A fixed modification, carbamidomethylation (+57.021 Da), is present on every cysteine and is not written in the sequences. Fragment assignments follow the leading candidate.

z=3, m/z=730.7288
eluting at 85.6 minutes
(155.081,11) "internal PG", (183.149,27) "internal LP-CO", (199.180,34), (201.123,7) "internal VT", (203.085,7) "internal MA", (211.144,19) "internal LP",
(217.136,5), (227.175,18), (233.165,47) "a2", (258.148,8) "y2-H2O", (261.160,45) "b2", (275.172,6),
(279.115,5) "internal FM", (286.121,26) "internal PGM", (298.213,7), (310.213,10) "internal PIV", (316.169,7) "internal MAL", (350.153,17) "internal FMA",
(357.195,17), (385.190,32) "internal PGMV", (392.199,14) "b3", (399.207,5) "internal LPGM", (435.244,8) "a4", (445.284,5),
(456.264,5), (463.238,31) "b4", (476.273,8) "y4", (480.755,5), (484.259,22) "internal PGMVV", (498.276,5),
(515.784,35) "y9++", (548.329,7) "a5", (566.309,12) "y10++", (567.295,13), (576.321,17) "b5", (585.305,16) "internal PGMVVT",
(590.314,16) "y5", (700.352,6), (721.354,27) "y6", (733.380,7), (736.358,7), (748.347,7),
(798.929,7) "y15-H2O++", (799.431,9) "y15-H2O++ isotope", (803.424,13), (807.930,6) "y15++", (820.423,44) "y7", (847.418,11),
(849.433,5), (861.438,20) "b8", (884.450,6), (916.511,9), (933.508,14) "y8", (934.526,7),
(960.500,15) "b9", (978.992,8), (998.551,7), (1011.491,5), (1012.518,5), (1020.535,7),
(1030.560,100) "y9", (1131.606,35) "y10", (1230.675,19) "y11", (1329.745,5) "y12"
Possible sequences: {"IFMALPGMVVTPIVMNSLEK": 0.99}
Modified residues: none; Molecular formula: C100H168N22O26S3; Calculated mass: 2189.1662 Da; Mass error: -0.8 ppm; Intensity explained: 77%; Bonds covered: 13 of 19; Taxon: Psylliodes chrysocephalus; Precursor neutral mass: 2189.165 Da; Order not shown by the fragments: I1-F2, P6-M8, S17-K20

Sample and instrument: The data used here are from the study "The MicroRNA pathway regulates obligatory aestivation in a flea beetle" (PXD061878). Origin (species): Psylliodes chrysocephalus. Conditions of this sample: material: whole body, adult females (pool of 4). Peptides were produced with trypsin as the protease. The instrument in this experiment was Q Exactive; ions were fragmented by HCD.